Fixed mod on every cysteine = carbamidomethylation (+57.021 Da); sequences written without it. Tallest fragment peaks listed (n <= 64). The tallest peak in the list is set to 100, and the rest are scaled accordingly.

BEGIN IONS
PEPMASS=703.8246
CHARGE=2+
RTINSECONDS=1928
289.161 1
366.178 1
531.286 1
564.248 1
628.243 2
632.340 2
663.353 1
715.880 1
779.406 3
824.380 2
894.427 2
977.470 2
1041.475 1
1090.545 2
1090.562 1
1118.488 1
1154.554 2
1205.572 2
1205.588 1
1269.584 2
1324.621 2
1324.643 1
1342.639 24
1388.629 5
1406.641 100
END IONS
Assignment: HDLM[Oxidation]DFTIENR 90%
PTMs: oxidation on M4; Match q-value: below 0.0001; From protein: T9SS C-terminal target domain-containing protein (D1632_13320, A0A3M7L755); Organism: Chryseobacterium nematophagum
Peaks accounted for: 289.161 (y2) | 366.178 (b3) | 531.286 (y4) | 628.243 (b5) | 632.340 (y5) | 779.406 (y6) | 894.427 (y7) | 977.470 (y8-CH4SO) | 1041.475 (y8) | 1090.562 (y9-CH4SO) | 1118.488 (b9) | 1154.554 (y9) | 1205.588 (y10-CH4SO) | 1269.584 (y10) | 1406.641 (parent)

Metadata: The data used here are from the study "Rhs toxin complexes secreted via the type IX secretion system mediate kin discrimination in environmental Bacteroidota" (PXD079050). Organism: Chryseobacterium nematophagum. The sample: material: culture supernatant (secreted proteins); genotype: wild type; time: overnight culture; extract: TCA precipitation. The protease here was trypsin. What were the spectra measured on? timsTOF HT.